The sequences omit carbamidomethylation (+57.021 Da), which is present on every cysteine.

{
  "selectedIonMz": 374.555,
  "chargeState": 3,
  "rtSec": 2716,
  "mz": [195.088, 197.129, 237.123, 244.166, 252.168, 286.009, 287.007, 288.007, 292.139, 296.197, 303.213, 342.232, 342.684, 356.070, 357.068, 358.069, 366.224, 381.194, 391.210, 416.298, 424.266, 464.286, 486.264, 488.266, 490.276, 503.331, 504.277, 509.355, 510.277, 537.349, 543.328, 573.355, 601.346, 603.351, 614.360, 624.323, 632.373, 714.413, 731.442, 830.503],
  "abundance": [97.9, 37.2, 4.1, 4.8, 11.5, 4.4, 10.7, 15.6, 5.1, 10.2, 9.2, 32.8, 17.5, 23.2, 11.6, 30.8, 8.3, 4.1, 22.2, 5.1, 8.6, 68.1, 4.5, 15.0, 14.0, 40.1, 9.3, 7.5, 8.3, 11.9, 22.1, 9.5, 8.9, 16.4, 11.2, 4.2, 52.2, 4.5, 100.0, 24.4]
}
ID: GHPVVESLRK
Confidence in the match: 99%
Other candidates: none close
PTMs: none | Calculated mass: 1120.6353 Da | Observed mass: 1120.643 Da | Stretches of unproven order: G1-H2
Ion assignments:
- y2, 303.213
- y3, 416.298
- y4, 503.331
- y4²⁺, 252.168
- y5, 632.373
- y6, 731.442
- y6²⁺, 366.224
- y7, 830.503
- y8²⁺, 464.286
- b2, 195.088
- b3, 292.139
- b4, 391.210
- b5, 490.276
- b9²⁺, 488.266
- y5-H2O, 614.360
- y6-NH3, 714.413
- PV internal, 197.129
- PVV internal, 296.197
- ESLR internal, 486.264

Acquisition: The sample originates from Homo sapiens. How were the ions fragmented? By HCD.